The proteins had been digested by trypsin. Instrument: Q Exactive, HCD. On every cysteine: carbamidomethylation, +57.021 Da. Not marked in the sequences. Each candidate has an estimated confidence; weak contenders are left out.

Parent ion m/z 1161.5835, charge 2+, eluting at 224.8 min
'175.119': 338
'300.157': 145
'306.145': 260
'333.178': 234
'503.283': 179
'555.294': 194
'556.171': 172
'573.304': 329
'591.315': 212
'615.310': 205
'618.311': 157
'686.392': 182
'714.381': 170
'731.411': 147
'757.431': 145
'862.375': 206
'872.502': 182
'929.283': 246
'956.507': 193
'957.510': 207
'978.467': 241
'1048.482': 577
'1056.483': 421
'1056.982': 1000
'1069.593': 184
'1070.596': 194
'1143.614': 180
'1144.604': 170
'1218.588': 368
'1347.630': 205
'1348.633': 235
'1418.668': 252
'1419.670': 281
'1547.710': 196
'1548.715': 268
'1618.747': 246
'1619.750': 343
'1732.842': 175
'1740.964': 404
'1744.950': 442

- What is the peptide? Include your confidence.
  SFALTALAEAEGISVEDDAVDAK
Estimated probability: 90%

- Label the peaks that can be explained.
  333.178 [y3]; 503.283 [y5]; 618.311 [y6]; 862.375 [y8]; 1048.482 [y10]; 1218.588 [y12]; 1347.630 [y13]; 1418.668 [y14]; 1547.710 [y15]; 1618.747 [y16]; 306.145 [b3]; 591.315 [b6]; 573.304 [b6-18]; 686.392 [b7-18]; 757.431 [b8-18]; 957.510 [b10-18]; 300.157 [int(EGI)]; 1348.633 [y13+i]; 1419.670 [y14+i]; 1548.715 [y15+i]; 1619.750 [y16+i]

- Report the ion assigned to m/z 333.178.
  That peak, m/z 333.178, is y3: the last 3 residues (DAK), charge 1+.

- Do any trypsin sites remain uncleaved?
  No missed sites.

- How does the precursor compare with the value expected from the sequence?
  Calculated m/z: 1161.5710; error: +10.8 ppm.

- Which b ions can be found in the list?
  b3 and b6.